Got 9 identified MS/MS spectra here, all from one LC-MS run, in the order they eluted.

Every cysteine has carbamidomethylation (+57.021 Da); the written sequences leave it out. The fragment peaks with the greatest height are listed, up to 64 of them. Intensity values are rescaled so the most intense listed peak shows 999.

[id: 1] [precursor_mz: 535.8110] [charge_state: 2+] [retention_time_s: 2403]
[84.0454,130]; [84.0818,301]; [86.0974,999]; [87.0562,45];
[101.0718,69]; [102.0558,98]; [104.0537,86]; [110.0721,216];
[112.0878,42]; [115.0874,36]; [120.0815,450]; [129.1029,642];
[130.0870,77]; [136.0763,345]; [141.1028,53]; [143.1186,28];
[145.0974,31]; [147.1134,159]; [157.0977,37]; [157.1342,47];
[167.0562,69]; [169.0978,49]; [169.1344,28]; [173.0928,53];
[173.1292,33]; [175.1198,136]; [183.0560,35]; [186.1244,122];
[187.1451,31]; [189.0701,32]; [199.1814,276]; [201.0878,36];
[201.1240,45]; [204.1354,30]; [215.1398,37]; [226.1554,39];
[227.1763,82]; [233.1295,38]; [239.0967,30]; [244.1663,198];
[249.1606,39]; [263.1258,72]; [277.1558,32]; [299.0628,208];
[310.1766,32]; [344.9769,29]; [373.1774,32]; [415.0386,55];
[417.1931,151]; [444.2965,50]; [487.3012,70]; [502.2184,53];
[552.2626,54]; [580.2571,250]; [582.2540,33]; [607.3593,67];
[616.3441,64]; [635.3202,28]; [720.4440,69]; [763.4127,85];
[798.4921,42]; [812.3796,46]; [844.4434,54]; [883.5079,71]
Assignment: ILTAEAEVPK [90%]
Precursor mass error: +5.2 ppm; Explained intensity: 44%; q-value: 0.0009; Protein: Uncharacterized protein (KsCSTR_17910, Q1Q297); Residues: 291-300
What each peak is: 147.1134 = y1, 244.1663 = y2, 844.4434 = y8, 227.1763 = b2, 129.1029 = y1-H2O, 130.0870 = y1-NH3, 226.1554 = y2-H2O, 199.1814 = a2, 84.0454 = immonium E-H2O, 84.0818 = immonium K-NH3, 86.0974 = immonium L/I, 102.0558 = immonium E
Looks chimeric with: RMEYPYFESRPK/3 at m/z 534.93, with 417.1931 = b3, 487.3012 = y4, 580.2571 = b4, 616.3441 = y5, 763.4127 = y6

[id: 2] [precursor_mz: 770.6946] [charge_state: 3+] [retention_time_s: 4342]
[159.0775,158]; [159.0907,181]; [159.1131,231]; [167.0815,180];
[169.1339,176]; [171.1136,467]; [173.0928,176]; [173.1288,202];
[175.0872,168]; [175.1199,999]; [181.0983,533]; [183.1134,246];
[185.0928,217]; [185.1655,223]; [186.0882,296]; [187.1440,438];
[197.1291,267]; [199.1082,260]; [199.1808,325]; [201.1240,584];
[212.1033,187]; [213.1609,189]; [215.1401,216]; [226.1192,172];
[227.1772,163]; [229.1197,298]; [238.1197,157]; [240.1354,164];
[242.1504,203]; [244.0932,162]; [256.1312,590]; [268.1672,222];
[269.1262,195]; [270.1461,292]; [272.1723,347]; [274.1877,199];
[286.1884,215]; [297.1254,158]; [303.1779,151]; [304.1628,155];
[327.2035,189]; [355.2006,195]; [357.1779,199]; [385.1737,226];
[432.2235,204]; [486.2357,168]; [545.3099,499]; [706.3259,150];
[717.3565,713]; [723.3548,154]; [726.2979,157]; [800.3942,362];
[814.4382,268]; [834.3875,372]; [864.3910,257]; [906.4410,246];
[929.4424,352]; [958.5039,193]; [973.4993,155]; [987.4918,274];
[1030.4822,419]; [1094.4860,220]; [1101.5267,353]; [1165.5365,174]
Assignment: MPSAVGYQPTLATEM(+15.99)GDLQER [90%]
Precursor mass error: -2.1 ppm; Explained intensity: 37%; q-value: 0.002
What each peak is: 175.1199 = y1, 304.1628 = y2, 432.2235 = y3, 545.3099 = y4, 717.3565 = y6, 864.3910 = y7, 1094.4860 = y9, 486.2357 = b5, 706.3259 = b7, 834.3875 = b8, 800.3942 = y7-CH4SO, 929.4424 = y8-CH4SO, 1030.4822 = y9-CH4SO, 1101.5267 = y10-CH4SO, 238.1197 = internal-PSA-H2O, 256.1312 = internal-PSA, 355.2006 = internal-PSAV, 357.1779 = internal-DLQ

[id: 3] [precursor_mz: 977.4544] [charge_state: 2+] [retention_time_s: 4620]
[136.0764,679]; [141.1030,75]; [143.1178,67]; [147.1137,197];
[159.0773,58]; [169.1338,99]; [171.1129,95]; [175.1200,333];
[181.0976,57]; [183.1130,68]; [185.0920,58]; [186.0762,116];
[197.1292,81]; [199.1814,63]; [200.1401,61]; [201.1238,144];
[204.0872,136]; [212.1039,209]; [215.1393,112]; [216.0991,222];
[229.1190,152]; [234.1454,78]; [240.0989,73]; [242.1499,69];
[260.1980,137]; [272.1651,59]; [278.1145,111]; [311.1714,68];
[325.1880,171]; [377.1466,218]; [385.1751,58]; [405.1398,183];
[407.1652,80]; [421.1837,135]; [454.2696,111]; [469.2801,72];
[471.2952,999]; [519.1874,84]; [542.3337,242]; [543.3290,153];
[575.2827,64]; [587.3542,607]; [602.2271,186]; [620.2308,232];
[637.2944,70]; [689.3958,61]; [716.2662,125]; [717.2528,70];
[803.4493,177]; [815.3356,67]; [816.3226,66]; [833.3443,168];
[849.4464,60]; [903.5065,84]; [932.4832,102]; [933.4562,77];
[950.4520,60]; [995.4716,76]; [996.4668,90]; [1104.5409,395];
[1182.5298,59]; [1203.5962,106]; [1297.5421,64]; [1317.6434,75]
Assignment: SNGYNTNVGDEGGFAPNLK [99%]
Precursor mass error: +4.0 ppm; Explained intensity: 50%; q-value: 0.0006; Protein: Enolase (eno, Q1PYT0); Residues: 196-214
What each peak is: 147.1137 = y1, 260.1980 = y2, 471.2952 = y4, 542.3337 = y5, 689.3958 = y6, 803.4493 = y8, 932.4832 = y9, 1104.5409 = y11, 1203.5962 = y12, 1317.6434 = y13, 454.2696 = y4-NH3, 405.1398 = b4-NH3, 519.1874 = b5-NH3, 620.2308 = b6-NH3, 833.3443 = b8-NH3, 212.1039 = internal-PN, 216.0991 = internal-NT, 278.1145 = internal-YN, 325.1880 = internal-PNL, 136.0764 = immonium Y

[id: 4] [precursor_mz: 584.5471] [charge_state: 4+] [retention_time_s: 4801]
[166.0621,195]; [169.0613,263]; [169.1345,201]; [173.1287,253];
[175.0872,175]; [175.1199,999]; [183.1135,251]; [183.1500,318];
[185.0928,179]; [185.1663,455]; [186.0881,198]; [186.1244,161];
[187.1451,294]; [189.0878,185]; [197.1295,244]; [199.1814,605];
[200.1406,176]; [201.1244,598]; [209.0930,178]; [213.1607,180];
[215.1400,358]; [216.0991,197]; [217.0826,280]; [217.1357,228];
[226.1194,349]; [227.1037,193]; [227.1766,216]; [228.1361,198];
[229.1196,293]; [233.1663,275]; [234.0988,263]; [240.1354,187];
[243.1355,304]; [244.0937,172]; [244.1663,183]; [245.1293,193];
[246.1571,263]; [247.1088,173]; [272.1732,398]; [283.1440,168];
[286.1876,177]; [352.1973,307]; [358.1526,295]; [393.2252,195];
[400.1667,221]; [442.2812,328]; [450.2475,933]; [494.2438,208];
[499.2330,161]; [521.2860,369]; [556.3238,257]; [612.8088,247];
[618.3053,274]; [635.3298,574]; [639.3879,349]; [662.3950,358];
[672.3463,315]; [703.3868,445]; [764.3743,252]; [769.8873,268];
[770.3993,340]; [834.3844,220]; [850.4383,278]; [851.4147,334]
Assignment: DKGIDAIHPGYGFLSENAGFAR [90%]
Precursor mass error: +8.6 ppm; Explained intensity: 31%; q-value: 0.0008; Protein: Pyruvate carboxylase (pyc, Q1PYJ2); Residues: 77-98
What each peak is: 175.1199 = y1, 246.1571 = y2, 393.2252 = y3, 450.2475 = y4, 521.2860 = y5, 635.3298 = y6, 764.3743 = y7, 851.4147 = y8, 850.4383 = b8, 612.8088 = b12^2, 618.3053 = y6-NH3, 834.3844 = y8-NH3, 226.1194 = b2-H2O, 227.1037 = b2-NH3, 283.1440 = b3-H2O, 494.2438 = b10-NH3^2

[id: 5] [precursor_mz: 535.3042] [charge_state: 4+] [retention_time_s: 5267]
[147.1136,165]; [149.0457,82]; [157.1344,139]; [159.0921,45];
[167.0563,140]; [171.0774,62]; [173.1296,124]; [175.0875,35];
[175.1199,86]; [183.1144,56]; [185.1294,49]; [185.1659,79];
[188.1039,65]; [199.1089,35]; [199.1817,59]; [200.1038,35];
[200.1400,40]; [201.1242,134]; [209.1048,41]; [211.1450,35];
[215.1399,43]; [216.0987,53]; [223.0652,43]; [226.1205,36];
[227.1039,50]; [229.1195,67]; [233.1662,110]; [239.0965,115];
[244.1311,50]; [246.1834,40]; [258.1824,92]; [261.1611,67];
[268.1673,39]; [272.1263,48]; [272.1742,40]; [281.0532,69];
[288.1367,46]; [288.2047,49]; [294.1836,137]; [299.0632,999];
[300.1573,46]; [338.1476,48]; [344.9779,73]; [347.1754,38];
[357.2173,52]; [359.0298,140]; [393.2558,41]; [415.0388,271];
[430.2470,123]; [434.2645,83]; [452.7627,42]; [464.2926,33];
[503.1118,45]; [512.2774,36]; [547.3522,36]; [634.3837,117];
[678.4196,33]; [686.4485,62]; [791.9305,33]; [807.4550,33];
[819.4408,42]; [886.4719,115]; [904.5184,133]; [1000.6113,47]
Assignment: NTVIKDLIEAHPETLAVFK [90%]
Precursor mass error: +4.4 ppm; Explained intensity: 14%; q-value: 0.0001; Protein: Putative membrane protein (KsCSTR_41540, Q1PXM7); Residues: 6-24
What each peak is: 147.1136 = y1, 294.1836 = y2, 393.2558 = y3, 464.2926 = y4, 678.4196 = y6, 807.4550 = y7, 904.5184 = y8, 452.7627 = y8^2, 791.9305 = y14^2, 216.0987 = b2, 188.1039 = a2

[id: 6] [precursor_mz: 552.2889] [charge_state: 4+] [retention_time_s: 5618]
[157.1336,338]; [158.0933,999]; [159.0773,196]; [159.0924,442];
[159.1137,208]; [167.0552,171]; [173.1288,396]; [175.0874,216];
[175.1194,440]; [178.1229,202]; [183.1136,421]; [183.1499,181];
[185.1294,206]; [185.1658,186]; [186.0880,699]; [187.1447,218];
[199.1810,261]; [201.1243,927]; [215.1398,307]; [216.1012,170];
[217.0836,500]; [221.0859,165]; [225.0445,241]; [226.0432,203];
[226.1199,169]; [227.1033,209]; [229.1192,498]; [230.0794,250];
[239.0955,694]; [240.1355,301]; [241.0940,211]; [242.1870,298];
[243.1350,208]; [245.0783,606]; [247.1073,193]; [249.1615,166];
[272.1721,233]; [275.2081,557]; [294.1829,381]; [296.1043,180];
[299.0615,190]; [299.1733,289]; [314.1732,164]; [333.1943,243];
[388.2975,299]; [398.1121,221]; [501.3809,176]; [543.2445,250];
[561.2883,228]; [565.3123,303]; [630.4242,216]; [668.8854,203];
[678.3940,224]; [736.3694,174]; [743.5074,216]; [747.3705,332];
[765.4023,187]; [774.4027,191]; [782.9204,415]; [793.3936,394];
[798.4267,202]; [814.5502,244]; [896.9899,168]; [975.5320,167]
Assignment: NALDEVNDDYDKALEIIKK [99%]
Precursor mass error: +4.5 ppm; Explained intensity: 26%; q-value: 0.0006; Protein: Elongation factor Ts (tsf, Q1Q2J4); Residues: 23-41
What each peak is: 275.2081 = y2, 388.2975 = y3, 501.3809 = y4, 630.4242 = y5, 743.5074 = y6, 814.5502 = y7, 782.9204 = y13^2, 896.9899 = y15^2, 186.0880 = b2, 299.1733 = b3, 543.2445 = b5, 774.4027 = y13-NH3^2, 158.0933 = a2, 314.1732 = internal-ALE

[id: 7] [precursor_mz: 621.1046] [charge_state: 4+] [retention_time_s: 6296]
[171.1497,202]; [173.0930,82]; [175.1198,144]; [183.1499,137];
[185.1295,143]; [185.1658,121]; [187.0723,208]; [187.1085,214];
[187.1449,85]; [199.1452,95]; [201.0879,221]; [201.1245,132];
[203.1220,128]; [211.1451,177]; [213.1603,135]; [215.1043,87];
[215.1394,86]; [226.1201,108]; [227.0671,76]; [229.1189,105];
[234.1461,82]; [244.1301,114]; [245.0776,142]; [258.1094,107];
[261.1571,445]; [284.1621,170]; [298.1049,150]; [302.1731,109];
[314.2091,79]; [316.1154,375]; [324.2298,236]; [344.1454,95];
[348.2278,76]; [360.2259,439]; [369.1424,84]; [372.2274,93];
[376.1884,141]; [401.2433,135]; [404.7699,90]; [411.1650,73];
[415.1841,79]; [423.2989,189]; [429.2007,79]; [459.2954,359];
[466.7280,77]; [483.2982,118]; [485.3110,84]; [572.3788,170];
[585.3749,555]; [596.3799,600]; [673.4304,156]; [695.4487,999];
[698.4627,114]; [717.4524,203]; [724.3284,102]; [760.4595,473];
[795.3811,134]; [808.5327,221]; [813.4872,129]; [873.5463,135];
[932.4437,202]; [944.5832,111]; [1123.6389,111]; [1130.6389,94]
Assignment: SGKPLLVIAEDVEGEALSTLVVNK [99%]
Precursor mass error: +6.2 ppm; Explained intensity: 79%; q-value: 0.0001; Protein: Chaperonin GroEL (groEL, Q1PZK4); Residues: 243-266
What each peak is: 261.1571 = y2, 360.2259 = y3, 459.2954 = y4, 572.3788 = y5, 673.4304 = y6, 760.4595 = y7, 873.5463 = y8, 944.5832 = y9, 1130.6389 = y11, 483.2982 = b5, 596.3799 = b6, 695.4487 = b7, 348.2278 = b7^2, 808.5327 = b8, 404.7699 = b8^2, 1123.6389 = b11, 244.1301 = y2-NH3, 171.1497 = internal-VV-CO, 173.0930 = internal-AE-CO, 183.1499 = internal-PL-CO, 185.1295 = internal-IA, 185.1658 = internal-LV-CO, 187.0723 = internal-EG, 187.1085 = internal-DV-CO, 187.1449 = internal-TL-CO, 199.1452 = internal-VV, 201.0879 = internal-AE, 201.1245 = internal-LS, 211.1451 = internal-PL, 213.1603 = internal-LV, 215.1043 = internal-DV, 215.1394 = internal-TL, 227.0671 = internal-ED-H2O, 229.1189 = internal-VE, 245.0776 = internal-ED, 258.1094 = internal-GEA, 284.1621 = internal-LST-H2O, 298.1049 = internal-AED-H2O, 302.1731 = internal-LST, 314.2091 = internal-TLV, 316.1154 = internal-AED, 324.2298 = internal-PLL, 344.1454 = internal-EDV, 401.2433 = internal-STLV, 415.1841 = internal-AEDV, 423.2989 = internal-PLLV, 429.2007 = internal-IAED

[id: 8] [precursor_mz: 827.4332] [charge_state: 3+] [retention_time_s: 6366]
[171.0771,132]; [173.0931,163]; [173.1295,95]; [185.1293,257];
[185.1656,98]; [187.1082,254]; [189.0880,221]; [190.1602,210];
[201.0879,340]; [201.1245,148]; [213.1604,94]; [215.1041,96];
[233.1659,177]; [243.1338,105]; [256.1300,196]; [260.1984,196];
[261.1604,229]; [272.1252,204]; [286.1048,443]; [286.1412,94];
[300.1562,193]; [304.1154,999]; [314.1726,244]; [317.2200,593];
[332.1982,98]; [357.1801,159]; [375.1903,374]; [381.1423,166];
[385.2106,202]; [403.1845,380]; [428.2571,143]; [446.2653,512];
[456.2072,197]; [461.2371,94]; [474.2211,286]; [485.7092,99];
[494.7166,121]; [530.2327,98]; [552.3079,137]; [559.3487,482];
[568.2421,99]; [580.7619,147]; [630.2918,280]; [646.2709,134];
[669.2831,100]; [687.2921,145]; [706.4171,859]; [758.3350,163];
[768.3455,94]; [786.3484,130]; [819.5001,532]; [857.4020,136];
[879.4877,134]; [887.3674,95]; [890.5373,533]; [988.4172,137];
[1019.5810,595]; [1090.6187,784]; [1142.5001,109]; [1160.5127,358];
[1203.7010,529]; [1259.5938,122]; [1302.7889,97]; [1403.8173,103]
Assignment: TSDVAGDGTTTATVLAEAIFLEGLK [99%]
Precursor mass error: +3.4 ppm; Explained intensity: 80%; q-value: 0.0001
What each peak is: 260.1984 = y2, 317.2200 = y3, 446.2653 = y4, 559.3487 = y5, 706.4171 = y6, 819.5001 = y7, 890.5373 = y8, 1019.5810 = y9, 1090.6187 = y10, 1203.7010 = y11, 1403.8173 = y13, 189.0880 = b2, 304.1154 = b3, 403.1845 = b4, 474.2211 = b5, 646.2709 = b7, 428.2571 = y4-H2O, 171.0771 = b2-H2O, 286.1048 = b3-H2O, 456.2072 = b5-H2O, 988.4172 = b11-H2O, 1160.5127 = b13-H2O, 375.1903 = a4, 173.0931 = internal-TA, 173.1295 = internal-TV-CO, 185.1293 = internal-LA, 185.1656 = internal-VL-CO, 187.1082 = internal-DV-CO, 201.0879 = internal-AE, 201.1245 = internal-TV, 213.1604 = internal-VL, 215.1041 = internal-DV, 233.1659 = internal-IF-CO, 243.1338 = internal-LE, 261.1604 = internal-IF, 272.1252 = internal-AEA, 286.1412 = internal-DVA, 300.1562 = internal-LEG, 314.1726 = internal-LAE, 332.1982 = internal-AIF, 385.2106 = internal-LAEA

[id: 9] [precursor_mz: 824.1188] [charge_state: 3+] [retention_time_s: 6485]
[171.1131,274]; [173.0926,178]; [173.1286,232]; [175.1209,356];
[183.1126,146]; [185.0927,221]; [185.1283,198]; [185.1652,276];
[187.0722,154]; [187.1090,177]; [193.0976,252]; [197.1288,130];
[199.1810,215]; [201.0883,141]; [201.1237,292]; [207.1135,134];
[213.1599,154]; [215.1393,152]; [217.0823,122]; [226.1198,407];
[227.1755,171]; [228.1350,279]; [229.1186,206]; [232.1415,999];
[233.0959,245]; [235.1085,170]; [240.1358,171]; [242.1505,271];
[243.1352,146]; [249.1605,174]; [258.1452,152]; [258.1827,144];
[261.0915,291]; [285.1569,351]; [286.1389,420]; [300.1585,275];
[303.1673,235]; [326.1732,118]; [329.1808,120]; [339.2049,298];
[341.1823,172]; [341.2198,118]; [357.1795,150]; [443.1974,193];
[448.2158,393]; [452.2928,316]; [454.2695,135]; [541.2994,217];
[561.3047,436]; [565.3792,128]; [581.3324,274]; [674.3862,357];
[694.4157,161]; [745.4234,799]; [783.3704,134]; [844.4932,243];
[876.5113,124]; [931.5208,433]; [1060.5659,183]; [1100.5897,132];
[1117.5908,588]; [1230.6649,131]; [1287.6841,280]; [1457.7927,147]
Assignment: EMLSPTAALVGLGLGESVALITDGR [99%]
Precursor mass error: +8.0 ppm; Explained intensity: 72%; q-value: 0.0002; Protein: Dihydroxy-acid dehydratase (IlvD, Q1Q7H4); Residues: 442-466
What each peak is: 175.1209 = y1, 232.1415 = y2, 448.2158 = y4, 561.3047 = y5, 674.3862 = y6, 745.4234 = y7, 844.4932 = y8, 931.5208 = y9, 1060.5659 = y10, 1117.5908 = y11, 1230.6649 = y12, 1287.6841 = y13, 1457.7927 = y15, 261.0915 = b2, 329.1808 = y6-NH3^2, 443.1974 = b4-H2O, 783.3704 = b8-H2O, 233.0959 = a2, 171.1131 = internal-GL, 173.0926 = internal-TA, 173.1286 = internal-LS-CO, 183.1126 = internal-LS-H2O, 185.0927 = internal-SP, 185.1283 = internal-AL, 185.1652 = internal-LV-CO, 187.0722 = internal-GE, 187.1090 = internal-SV, 197.1288 = internal-IT-H2O, 199.1810 = internal-LI-CO, 201.1237 = internal-LS, 213.1599 = internal-LV, 215.1393 = internal-IT, 217.0823 = internal-ES, 227.1755 = internal-LI, 228.1350 = internal-GLG, 240.1358 = internal-SVA-H2O, 258.1452 = internal-SVA, 286.1389 = internal-SPT, 300.1585 = internal-LGE, 341.1823 = internal-PTAA, 341.2198 = internal-ALVG, 357.1795 = internal-SPTA, 454.2695 = internal-PTAAL

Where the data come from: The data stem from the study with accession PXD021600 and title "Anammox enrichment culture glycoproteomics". The study's record names Candidatus Kuenenia stuttgartensis and Candidatus Brocadia sapporoensis. Sample conditions: material: enrichment culture biomass. Digest: trypsin. Measured on Q Exactive (HCD).